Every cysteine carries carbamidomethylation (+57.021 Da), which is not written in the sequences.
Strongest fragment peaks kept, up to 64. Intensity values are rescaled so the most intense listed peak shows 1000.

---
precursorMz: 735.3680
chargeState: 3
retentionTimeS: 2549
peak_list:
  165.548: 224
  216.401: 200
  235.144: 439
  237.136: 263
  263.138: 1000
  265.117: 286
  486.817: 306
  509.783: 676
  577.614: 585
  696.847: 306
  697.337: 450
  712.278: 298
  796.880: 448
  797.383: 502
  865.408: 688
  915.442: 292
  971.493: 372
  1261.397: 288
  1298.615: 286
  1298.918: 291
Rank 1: YVIVHAEGMADHPRPELGGR (90%)
Elemental formula: C96H150N30O28S
Explained intensity: 57%
Bond coverage: 5 of 19
Protein: Putative 2,3-bisphosphoglycerate-independent phosphoglycerate mutase (apgM, A0A0K2GIS0)
Protein's organism: Nitrospira moscoviensis
Observed mass: 2203.082 Da
Fragment assignments:
ion	m/z
y9^2	509.783
y13^2	696.847
y15^2	796.880
y16^2	865.408
y18^2	971.493
b2	263.138
a2	235.144
internal VH	237.136
y15^2 iso1	797.383

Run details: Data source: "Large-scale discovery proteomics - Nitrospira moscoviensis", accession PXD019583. The specimen is from Nitrospira moscoviensis. Conditions of this sample: run type: fraction series; strain: M-1; genome: NZ_CP011801.1; material: cells; medium: NOB mineral salts medium with nitrite; setting: membrane bioreactor, steady state; extract: soluble protein fraction, high pH reversed-phase fractionated; fraction: high pH fraction 6. Digestion: trypsin. The mass spectrometer used for acquisition was Q Exactive.